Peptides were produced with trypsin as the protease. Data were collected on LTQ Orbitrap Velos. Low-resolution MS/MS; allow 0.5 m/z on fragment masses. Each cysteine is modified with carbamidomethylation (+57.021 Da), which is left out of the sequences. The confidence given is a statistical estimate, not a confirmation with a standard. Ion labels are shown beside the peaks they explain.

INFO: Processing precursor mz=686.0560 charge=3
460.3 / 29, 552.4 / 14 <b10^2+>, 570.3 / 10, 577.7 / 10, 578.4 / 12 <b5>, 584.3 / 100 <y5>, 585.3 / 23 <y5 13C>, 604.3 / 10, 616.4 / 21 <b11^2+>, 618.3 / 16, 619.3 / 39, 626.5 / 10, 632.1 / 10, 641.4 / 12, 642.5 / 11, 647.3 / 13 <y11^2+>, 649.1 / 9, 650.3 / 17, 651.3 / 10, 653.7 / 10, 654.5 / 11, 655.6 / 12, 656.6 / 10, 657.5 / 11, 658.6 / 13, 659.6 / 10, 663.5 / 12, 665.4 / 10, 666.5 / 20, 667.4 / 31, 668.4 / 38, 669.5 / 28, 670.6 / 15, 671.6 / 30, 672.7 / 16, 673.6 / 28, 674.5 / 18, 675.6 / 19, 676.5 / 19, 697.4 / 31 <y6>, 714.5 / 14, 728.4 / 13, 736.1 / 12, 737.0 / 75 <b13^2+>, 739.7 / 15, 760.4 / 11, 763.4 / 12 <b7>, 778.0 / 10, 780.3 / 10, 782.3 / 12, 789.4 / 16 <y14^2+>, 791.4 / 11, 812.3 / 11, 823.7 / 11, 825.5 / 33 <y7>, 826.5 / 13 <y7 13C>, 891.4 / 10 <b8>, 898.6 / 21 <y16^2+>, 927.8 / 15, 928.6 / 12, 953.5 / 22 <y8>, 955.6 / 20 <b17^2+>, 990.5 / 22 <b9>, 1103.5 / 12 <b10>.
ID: LFSMVNAQVLQQLPVQIK
Estimated confidence: firm, 99%
Mods: none | Calculated monoisotopic mass: 2055.1551 Da | Error: -4.3 ppm | Matched intensity: 40% | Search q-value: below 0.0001 | Observed mass: 2055.146 Da | Order not shown by the fragments: L1-F2, S3-M4, N6-A7, P14-I17